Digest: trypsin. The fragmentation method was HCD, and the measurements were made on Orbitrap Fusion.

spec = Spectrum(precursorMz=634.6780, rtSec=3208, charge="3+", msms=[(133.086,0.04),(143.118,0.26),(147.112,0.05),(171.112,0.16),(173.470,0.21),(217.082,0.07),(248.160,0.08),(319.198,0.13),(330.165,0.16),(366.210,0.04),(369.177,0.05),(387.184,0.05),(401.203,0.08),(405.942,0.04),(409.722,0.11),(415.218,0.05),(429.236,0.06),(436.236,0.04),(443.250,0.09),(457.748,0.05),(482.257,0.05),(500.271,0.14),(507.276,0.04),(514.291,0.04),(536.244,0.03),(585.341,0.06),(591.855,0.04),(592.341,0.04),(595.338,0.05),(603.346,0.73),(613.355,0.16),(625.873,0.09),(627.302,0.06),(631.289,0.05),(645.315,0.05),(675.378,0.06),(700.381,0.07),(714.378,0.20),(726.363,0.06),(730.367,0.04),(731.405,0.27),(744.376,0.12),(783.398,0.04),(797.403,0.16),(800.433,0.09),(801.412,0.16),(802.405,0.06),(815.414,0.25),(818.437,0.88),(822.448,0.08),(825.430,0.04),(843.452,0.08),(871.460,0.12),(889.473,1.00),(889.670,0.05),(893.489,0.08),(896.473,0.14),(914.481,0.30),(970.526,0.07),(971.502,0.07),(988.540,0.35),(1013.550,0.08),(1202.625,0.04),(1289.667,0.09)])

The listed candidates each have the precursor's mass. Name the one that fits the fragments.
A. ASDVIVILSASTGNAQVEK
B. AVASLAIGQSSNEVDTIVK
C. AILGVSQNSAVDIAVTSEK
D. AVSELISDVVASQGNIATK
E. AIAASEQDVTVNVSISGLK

Best fit: D

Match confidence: confident
Ions assigned: 889.47 -> y9, 818.44 -> y8, 603.35 -> y6, 988.54 -> y10, 914.48 -> b9, 731.41 -> y7, 143.12 -> a2, 815.41 -> b8, 714.38 -> y7-NH3, 171.11 -> b2, 797.40 -> b8-H2O, 613.36 -> b6, 801.41 -> y8-NH3, 330.17 -> internal SEL, 500.27 -> b5, 896.47 -> b9-H2O, 319.20 -> y3, 871.46 -> y9-H2O, 409.72 -> y8++, 1289.67 -> y13, 443.25 -> internal SELI, 800.43 -> y8-H2O, 248.16 -> y2, 1013.55 -> b10, 401.20 -> y8-NH3++, 700.38 -> b7, 970.53 -> y10-H2O, 217.08 -> internal SE, 429.24 -> internal VSEL, 585.34 -> y6-H2O, 387.18 -> b4, 147.11 -> y1, 415.22 -> internal ISDV, 482.26 -> b5-H2O, 595.34 -> b6-H2O, 369.18 -> b4-H2O, 1202.63 -> y12, 436.24 -> y9-H2O++, 366.21 -> y7++